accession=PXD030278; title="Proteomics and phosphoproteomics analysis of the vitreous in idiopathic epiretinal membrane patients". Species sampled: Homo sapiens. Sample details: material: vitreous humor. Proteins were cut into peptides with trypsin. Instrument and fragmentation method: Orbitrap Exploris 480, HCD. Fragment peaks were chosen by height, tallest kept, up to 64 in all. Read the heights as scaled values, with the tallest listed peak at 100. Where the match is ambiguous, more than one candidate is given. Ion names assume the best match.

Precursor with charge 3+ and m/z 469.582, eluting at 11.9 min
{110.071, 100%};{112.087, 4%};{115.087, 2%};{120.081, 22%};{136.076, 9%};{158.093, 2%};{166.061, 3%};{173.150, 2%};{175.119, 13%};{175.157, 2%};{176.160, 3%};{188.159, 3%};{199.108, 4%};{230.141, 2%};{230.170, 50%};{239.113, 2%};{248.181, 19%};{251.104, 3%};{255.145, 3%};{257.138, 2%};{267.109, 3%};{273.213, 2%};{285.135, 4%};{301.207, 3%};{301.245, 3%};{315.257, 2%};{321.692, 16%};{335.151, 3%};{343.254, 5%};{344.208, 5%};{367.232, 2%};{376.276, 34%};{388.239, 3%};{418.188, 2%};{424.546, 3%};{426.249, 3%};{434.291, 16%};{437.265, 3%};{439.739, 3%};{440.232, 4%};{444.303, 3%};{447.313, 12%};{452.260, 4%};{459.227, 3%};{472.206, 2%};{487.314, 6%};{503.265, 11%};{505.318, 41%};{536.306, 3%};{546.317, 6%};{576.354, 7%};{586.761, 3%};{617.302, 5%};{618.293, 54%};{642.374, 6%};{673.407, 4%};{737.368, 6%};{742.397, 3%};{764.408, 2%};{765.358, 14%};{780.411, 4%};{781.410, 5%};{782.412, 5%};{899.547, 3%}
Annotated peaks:
y1	376.276
y2	505.318
y3	642.374
y3(2+)	321.692
b2	388.239
b3	503.265
b4	618.293
b5	765.358
a5	737.368
internal-HE-CO	239.113
internal-FH-CO	257.138
internal-HE	267.109
internal-FH	285.135
immonium H	110.071
immonium F	120.081
intact tag	230.170
Top hit: [+229.1629]-SADDFHEK[+229.1629]
How sure: firm, 98%
Other contenders: none close
Mods: a TMT 6/10/11-plex tag on the N-terminus and a TMT 6/10/11-plex tag on K8
Explained intensity: 63%
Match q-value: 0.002
From protein: Carbohydrate sulfotransferase 15 (CHST15, Q7LFX5)
Protein positions: 411-418
Measured neutral mass: 1405.724 Da
Order taken from the database: S1-A2